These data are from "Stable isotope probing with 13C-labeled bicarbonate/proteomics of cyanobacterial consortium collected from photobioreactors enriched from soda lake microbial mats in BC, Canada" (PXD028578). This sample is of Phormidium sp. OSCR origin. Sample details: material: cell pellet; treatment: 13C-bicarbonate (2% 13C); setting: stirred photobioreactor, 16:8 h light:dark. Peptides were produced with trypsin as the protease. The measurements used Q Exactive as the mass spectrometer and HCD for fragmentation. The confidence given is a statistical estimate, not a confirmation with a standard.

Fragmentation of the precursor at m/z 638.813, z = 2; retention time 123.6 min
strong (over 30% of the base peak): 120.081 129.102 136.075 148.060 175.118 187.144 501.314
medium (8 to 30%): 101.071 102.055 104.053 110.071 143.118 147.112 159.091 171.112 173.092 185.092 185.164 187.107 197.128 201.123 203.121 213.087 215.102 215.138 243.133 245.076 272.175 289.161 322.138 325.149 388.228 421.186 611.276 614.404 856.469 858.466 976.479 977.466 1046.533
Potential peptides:
* ETGMDELLVNR [confident]
Chemical formula: C52H89N15O20S
Calculated monoisotopic mass: 1275.6129 Da
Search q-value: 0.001
Stretches of unproven order: E1-T2, G3-M4, D5-E6
Fragment annotation: 175.118 [y1]; 289.161 [y2]; 388.228 [y3]; 501.314 [y4]; 614.404 [y5]; 858.466 [y7]; 1046.533 [y9]; 213.087 [b2-H2O]; 102.055 [a1]; 104.053 [immonium M]